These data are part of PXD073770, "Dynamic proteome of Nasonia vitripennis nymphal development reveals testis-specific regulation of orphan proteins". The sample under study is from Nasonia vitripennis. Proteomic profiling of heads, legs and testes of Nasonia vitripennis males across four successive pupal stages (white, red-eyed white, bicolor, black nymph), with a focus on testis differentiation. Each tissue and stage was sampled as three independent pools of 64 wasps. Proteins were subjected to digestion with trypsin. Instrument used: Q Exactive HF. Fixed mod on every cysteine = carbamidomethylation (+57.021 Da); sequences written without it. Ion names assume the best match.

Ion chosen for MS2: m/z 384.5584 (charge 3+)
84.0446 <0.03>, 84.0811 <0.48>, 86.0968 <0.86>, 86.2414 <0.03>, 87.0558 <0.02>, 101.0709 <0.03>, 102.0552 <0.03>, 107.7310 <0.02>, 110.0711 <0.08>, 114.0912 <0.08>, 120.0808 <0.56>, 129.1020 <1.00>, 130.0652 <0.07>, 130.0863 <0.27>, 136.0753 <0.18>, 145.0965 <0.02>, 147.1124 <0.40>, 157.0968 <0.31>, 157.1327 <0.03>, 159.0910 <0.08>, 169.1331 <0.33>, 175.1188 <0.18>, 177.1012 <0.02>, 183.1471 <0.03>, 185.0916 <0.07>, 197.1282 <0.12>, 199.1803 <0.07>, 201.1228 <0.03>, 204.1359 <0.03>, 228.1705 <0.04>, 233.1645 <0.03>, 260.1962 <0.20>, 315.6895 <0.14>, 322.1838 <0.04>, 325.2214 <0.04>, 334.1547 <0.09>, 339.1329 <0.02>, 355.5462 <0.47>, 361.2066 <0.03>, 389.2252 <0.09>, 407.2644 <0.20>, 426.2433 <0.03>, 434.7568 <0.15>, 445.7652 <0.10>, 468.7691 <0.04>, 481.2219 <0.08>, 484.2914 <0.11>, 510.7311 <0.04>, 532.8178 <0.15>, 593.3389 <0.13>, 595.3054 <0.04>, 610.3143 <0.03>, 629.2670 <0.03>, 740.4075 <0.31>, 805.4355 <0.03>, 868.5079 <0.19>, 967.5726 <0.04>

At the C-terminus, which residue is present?
That is lysine (K).

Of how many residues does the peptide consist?
It has 9 residues.

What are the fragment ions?
imm. K-NH3 84.0811, imm. L/I 86.0968, imm. F 120.0808, y1-H2O 129.1020, y1-NH3 130.0863, y1 147.1124, a2 157.0968, imm. W 159.0910, int PV-CO 169.1331, b2 185.0916, int PV 197.1282, y3^2 204.1359, int VK 228.1705, y2 260.1962, int PVK 325.2214, int FW 334.1547, y8^3 355.5462, y3 407.2644, y6-NH3^2 426.2433, y6^2 434.7568, int FWF 481.2219, y7^2 484.2914, y8^2 532.8178, y4 593.3389, y5 740.4075, int PVKFWF 805.4355, y6 868.5079, y7 967.5726

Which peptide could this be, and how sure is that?
SPVKFWFLK
Est. probability: 0.99
Not ruled out: n/a